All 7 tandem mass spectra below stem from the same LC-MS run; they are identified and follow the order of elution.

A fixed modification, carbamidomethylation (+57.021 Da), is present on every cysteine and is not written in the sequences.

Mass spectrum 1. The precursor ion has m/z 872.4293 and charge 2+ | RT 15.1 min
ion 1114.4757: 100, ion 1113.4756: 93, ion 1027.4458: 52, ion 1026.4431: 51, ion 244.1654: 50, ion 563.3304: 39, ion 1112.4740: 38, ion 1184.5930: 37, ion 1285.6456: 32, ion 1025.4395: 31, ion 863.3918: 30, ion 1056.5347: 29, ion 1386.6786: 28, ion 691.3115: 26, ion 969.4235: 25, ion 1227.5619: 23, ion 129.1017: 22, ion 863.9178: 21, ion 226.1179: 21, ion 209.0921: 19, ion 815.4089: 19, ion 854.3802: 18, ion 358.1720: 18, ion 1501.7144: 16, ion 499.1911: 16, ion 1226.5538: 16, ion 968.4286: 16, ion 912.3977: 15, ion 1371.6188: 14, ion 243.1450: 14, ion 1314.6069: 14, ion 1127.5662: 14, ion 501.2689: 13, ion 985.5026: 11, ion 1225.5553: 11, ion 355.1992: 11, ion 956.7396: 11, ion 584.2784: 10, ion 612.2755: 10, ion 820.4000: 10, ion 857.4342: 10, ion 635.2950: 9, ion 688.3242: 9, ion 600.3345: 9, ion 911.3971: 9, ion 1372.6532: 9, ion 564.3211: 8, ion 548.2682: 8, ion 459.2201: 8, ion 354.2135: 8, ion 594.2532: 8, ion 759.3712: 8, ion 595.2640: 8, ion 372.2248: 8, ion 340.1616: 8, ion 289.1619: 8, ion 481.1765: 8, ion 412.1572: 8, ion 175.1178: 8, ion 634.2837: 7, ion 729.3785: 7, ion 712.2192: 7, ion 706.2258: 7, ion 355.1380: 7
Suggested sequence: NKDTTGAAQQEVEQPK [secure]
Mods: none | Share of listed intensity explained: 39% | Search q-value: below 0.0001
Annotated peaks:
244.1654,y2
372.2248,y3
501.2689,y4
600.3345,y5
729.3785,y6
857.4342,y7
985.5026,y8
1056.5347,y9
1127.5662,y10
1184.5930,y11
1285.6456,y12
1386.6786,y13
1501.7144,y14
815.4089,y15++
243.1450,b2
358.1720,b3
459.2201,b4
688.3242,b7
759.3712,b8
129.1017,y1-H2O
354.2135,y3-H2O
355.1992,y3-NH3
584.2784,y11-NH3++
226.1179,b2-NH3
340.1616,b3-H2O
1226.5538,b12-NH3
863.9178,parent-NH3++
1227.5619,b12-NH3 iso1
Further peaks fit a co-eluting peptide: GGSGGGGSISGGGYGSGGGSGGR/2 at m/z 871.38, with y1 175.1178, y3 289.1619, y9 691.3115, y10 854.3802, y11 911.3971, y13 1025.4395, y14 1112.4740, y15 1225.5553

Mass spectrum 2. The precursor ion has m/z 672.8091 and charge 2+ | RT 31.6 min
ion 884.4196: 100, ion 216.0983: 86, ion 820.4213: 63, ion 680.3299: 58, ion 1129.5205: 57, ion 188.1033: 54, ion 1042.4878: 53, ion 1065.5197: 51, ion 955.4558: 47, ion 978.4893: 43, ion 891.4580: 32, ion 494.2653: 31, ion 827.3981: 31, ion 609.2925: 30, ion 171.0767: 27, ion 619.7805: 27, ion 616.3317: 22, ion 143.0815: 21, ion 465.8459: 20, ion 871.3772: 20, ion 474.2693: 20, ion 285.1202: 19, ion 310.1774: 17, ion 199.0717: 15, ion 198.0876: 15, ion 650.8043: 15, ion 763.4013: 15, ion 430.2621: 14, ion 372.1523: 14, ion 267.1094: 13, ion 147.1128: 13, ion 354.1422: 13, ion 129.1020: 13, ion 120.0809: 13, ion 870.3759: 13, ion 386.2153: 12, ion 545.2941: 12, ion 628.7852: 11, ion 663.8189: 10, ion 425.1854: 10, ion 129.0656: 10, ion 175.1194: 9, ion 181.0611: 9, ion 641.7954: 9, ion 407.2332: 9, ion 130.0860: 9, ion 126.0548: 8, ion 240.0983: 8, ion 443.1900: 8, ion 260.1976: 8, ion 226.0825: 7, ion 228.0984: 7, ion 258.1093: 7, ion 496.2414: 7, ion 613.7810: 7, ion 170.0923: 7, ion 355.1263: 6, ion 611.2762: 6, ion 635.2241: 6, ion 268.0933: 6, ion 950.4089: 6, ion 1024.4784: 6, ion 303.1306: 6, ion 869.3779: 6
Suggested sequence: NTSSAGFADSM(+15.99)LK [secure]
Mods: oxidation on M11 | Share of listed intensity explained: 71% | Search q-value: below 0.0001
Annotated peaks:
147.1128,y1
260.1976,y2
407.2332,y3
494.2653,y4
609.2925,y5
680.3299,y6
827.3981,y7
884.4196,y8
955.4558,y9
1042.4878,y10
1129.5205,y11
216.0983,b2
303.1306,b3
129.1020,y1-H2O
130.0860,y1-NH3
545.2941,y5-CH4SO
616.3317,y6-CH4SO
763.4013,y7-CH4SO
820.4213,y8-CH4SO
891.4580,y9-CH4SO
978.4893,y10-CH4SO
1024.4784,y10-H2O
1065.5197,y11-CH4SO
198.0876,b2-H2O
199.0717,b2-NH3
285.1202,b3-H2O
372.1523,b4-H2O
443.1900,b5-H2O
188.1033,a2
129.0656,internal AG
120.0809,imm. F

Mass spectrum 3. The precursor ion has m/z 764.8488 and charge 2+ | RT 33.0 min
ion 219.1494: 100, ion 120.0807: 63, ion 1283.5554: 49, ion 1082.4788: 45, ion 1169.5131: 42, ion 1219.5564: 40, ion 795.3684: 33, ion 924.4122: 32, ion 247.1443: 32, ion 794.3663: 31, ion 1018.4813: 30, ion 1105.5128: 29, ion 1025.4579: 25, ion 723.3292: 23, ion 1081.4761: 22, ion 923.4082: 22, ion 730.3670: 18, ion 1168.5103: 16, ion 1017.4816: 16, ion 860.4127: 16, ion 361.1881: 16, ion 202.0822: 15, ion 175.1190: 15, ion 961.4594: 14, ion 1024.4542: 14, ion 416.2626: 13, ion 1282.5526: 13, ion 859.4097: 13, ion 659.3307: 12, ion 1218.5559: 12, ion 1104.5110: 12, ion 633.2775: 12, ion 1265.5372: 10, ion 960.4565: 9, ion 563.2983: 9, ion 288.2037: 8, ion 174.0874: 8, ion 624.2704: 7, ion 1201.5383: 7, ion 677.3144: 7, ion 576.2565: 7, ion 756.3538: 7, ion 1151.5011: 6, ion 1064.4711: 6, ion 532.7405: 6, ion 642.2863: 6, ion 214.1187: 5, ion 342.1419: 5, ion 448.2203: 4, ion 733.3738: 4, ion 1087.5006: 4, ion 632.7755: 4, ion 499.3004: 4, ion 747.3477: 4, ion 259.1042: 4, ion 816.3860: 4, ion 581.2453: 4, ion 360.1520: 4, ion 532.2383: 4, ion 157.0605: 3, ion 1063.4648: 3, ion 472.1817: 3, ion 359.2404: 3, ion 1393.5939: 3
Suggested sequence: FVNSGTEACM(+15.99)GALR [secure]
Mods: oxidation on M10 | Share of listed intensity explained: 55% | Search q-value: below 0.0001
Annotated peaks:
175.1190,y1
288.2037,y2
359.2404,y3
416.2626,y4
563.2983,y5
723.3292,y6
794.3663,y7
923.4082,y8
1024.4542,y9
1081.4761,y10
1168.5103,y11
1282.5526,y12
247.1443,b2
361.1881,b3
448.2203,b4
499.3004,y5-CH4SO
659.3307,y6-CH4SO
730.3670,y7-CH4SO
859.4097,y8-CH4SO
960.4565,y9-CH4SO
1017.4816,y10-CH4SO
1063.4648,y10-H2O
532.2383,y10-H2O++
1104.5110,y11-CH4SO
1218.5559,y12-CH4SO
1265.5372,y12-NH3
632.7755,y12-H2O++
219.1494,a2
174.0874,internal NS-CO
202.0822,internal NS
214.1187,internal VN
259.1042,internal NSG
360.1520,internal NSGT
120.0807,imm. F

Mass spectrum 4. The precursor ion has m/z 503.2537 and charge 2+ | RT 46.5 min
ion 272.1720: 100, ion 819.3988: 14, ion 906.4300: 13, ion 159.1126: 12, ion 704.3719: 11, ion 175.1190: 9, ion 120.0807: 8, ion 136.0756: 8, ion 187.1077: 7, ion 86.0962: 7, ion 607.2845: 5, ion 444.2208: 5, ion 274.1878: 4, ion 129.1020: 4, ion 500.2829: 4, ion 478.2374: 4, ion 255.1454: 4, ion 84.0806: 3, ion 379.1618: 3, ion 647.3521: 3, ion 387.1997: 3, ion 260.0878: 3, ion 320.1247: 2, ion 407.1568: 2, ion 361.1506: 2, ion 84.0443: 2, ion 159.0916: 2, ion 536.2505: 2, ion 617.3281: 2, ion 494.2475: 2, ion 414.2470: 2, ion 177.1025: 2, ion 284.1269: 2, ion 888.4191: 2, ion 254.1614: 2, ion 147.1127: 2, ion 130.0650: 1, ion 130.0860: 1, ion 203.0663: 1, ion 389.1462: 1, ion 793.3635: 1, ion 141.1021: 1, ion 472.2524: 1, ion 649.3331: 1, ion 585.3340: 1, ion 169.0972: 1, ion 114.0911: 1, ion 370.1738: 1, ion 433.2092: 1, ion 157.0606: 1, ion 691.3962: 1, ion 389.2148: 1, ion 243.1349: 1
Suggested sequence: QDLLM(+15.99)DVR [probable]
Mods: oxidation on M5 | Share of listed intensity explained: 11% | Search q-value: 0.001
Annotated peaks:
175.1190,y1
274.1878,y2
389.2148,y3
536.2505,y4
649.3331,y5
472.2524,y4-CH4SO
585.3340,y5-CH4SO
494.2475,parent-H2O++
84.0443,imm. Q-NH3
86.0962,imm. L/I

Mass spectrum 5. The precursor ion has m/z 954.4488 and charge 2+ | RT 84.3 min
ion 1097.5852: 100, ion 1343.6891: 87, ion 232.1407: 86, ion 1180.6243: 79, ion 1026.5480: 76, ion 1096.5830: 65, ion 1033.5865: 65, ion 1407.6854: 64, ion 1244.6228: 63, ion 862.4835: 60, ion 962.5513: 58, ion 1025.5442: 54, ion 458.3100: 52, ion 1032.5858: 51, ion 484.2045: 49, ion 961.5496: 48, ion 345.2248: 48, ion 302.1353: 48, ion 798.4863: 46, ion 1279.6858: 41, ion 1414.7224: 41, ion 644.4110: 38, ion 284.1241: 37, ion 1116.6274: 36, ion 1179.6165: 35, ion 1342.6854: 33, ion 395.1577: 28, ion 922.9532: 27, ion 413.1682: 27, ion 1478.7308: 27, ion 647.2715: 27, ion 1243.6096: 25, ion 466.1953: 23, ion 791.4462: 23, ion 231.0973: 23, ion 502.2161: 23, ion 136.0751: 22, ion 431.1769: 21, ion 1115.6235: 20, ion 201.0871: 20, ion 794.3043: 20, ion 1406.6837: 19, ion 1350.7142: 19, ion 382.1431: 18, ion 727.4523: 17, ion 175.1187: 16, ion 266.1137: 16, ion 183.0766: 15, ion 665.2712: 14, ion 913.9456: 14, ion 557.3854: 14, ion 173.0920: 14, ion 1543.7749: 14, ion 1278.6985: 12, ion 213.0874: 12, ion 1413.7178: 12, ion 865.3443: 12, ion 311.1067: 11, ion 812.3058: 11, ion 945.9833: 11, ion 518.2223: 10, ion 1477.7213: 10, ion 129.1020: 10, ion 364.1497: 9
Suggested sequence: EATEAYM(+15.99)AYAM(+15.99)SVLLGR [secure]
Mods: oxidation on M7 and oxidation on M11 | Share of listed intensity explained: 61% | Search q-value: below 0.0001
Annotated peaks:
175.1187,y1
232.1407,y2
345.2248,y3
458.3100,y4
644.4110,y6
791.4462,y7
862.4835,y8
1025.5442,y9
1096.5830,y10
1243.6096,y11
1406.6837,y12
1477.7213,y13
201.0871,b2
302.1353,b3
431.1769,b4
502.2161,b5
665.2712,b6
812.3058,b7
727.4523,y7-CH4SO
798.4863,y8-CH4SO
961.5496,y9-CH4SO
1032.5858,y10-CH4SO
1179.6165,y11-CH4SO
1342.6854,y12-CH4SO
1413.7178,y13-CH4SO
183.0766,b2-H2O
284.1241,b3-H2O
413.1682,b4-H2O
484.2045,b5-H2O
647.2715,b6-H2O
794.3043,b7-H2O
865.3443,b8-H2O
173.0920,a2
213.0874,internal TE-H2O
231.0973,internal TE
311.1067,internal YM(+15.99)
364.1497,internal EAY
382.1431,internal AYM(+15.99)
136.0751,imm. Y
962.5513,y9-CH4SO iso1
1033.5865,y10-CH4SO iso1

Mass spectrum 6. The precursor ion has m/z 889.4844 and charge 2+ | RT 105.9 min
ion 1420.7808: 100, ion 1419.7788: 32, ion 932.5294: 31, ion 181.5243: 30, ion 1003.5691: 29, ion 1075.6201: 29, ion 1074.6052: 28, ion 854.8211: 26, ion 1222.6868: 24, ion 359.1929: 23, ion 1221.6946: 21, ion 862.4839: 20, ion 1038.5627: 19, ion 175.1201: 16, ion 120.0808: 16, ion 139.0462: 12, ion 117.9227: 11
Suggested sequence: GSLTPTFAAAALFIGNAR [probable]
Mods: none | Share of listed intensity explained: 37% | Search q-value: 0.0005
Annotated peaks:
175.1201,y1
932.5294,y9
1003.5691,y10
1074.6052,y11
1419.7788,y14
359.1929,b4
120.0808,imm. F

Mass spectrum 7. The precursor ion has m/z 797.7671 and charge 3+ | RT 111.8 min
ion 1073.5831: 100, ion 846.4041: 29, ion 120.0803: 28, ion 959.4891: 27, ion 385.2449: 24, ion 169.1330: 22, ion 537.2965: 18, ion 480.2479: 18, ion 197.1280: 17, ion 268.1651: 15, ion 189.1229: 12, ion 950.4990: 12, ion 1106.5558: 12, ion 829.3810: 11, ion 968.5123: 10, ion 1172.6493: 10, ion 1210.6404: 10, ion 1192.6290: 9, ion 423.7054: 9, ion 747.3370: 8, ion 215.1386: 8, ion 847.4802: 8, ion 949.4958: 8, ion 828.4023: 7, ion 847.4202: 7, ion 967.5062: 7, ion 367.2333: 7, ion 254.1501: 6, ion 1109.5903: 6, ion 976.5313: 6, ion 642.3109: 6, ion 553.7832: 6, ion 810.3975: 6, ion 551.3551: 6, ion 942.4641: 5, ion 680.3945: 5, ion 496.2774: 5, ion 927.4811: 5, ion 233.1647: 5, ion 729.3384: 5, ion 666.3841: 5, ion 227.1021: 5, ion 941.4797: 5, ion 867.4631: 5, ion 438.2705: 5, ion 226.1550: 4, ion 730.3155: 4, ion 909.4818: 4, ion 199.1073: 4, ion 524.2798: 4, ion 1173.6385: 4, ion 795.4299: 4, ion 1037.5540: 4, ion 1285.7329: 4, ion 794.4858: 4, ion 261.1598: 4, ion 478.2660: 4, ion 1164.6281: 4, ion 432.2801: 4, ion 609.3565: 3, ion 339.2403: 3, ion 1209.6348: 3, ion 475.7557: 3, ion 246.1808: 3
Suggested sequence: M(+15.99)LNSADVVIFLVPESSQLSVVK [probable]
Mods: oxidation on M1 | Share of listed intensity explained: 53% | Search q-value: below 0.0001
Annotated peaks:
246.1808,y2
432.2801,y4
847.4802,y8
976.5313,y9
1073.5831,y10
537.2965,y10++
1172.6493,y11
1285.7329,y12
747.3370,b7
846.4041,b8
959.4891,b9
1106.5558,b10
197.1280,b2-CH4SO
730.3155,b7-NH3
828.4023,b8-H2O
829.3810,b8-NH3
941.4797,b9-H2O
942.4641,b9-NH3
199.1073,internal PE-CO
227.1021,internal PE
233.1647,internal IF-CO
261.1598,internal IF
642.3109,internal PESSQL
120.0803,imm. F
Further peaks fit a co-eluting peptide: ELPGVLALDEATPVAV/2 at m/z 797.44, with y2 189.1229, y4 385.2449, b5 496.2774, b6 609.3565, b7 680.3945, b10 1037.5540, b12 1209.6348

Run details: Taxon: Lathyrus oleraceus. Experimental condition: material: chloroplast membrane fraction; extract: sucrose gradient membrane fraction, in-gel tryptic digest. Enzymatic digestion was performed using trypsin. These spectra were measured on Orbitrap Eclipse.